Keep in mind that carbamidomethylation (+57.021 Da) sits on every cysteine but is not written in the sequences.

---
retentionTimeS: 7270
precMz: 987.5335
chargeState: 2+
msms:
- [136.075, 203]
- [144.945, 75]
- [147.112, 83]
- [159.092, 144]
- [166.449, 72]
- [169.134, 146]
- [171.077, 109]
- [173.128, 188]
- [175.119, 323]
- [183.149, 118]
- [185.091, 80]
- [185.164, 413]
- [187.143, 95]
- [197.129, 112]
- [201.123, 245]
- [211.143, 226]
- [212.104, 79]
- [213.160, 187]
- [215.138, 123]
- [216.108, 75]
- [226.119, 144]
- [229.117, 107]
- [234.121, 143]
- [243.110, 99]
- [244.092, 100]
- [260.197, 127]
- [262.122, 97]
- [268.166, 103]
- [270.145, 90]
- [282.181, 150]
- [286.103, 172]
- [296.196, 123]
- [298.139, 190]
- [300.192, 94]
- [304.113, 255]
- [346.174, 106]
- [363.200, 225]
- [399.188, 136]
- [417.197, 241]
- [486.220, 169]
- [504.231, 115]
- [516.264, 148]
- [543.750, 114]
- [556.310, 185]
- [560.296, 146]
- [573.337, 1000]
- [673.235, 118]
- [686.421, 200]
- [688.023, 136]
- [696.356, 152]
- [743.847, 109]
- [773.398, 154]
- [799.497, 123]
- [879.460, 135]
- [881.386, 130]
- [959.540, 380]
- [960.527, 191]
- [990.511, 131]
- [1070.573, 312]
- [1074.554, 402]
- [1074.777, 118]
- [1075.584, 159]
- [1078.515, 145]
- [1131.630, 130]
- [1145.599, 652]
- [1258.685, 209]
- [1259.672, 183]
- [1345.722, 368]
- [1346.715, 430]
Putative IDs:
  VISTDLSIADCLLPITSR (99%)
Mods: only the fixed ones; Chemical formula: C85H148N22O29S; Calculated mass: 1973.0503 Da; Mass error: +1.1 ppm; Share of listed intensity explained: 59%; Bond coverage: 13 of 17; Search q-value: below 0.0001; Source protein: Nucleoporin NUP188 (NUP188, Q5SRE5); Protein positions: 575-592; Protein's organism: Homo sapiens; Measured neutral mass: 1973.052 Da
Assigned peaks:
y5	573.34
y10	1145.60
y12 iso1	1346.72
a2	185.16
y9	1074.55
y8	959.54
y12	1345.72
y1	175.12
STD internal	304.11
IS internal	201.12
ISTD internal	417.20
LP internal	211.14
y3	363.20
y11	1258.69
y6	686.42
IS-CO internal	173.13
b2	213.16
y5-NH3	556.31
STD-H2O internal	286.10
b3-H2O	282.18
b5	516.26
y7	799.50
IT internal	215.14
LP-CO internal	183.15
IT-H2O internal	197.13
DL internal	229.12
y3-NH3	346.17
IT-CO internal	187.14
b3	300.19

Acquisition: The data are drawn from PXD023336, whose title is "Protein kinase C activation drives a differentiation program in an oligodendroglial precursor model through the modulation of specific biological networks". Source species: Homo sapiens. Proteins were subjected to digestion with trypsin. The fragmentation method was HCD, and the measurements were made on Q Exactive.